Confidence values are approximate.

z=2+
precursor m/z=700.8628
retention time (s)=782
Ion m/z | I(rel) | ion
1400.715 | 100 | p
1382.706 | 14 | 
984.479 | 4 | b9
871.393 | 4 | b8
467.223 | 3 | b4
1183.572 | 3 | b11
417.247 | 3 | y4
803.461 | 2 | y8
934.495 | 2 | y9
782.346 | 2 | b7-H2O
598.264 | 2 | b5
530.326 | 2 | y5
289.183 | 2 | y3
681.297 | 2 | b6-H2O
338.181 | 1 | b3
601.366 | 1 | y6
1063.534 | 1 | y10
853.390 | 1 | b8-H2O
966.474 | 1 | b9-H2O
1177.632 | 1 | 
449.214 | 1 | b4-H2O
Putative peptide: HSLEMTTAIQAAK
Certainty: 99%
Mods: none
Elemental formula: C59H101N17O20S
Monoisotopic mass: 1399.7129 Da
Mass error: -1.4 ppm
Matched intensity: 90%
Cleavages seen: 8 of 12
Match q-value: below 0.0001
Organism: Akkermansia muciniphila

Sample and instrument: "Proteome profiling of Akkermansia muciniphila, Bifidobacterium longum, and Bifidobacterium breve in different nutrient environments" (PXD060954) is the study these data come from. The origin of the sample is Akkermansia muciniphila ATCC BAA-835. The sample was digested using trypsin. The mass spectrometer used for acquisition was timsTOF Pro.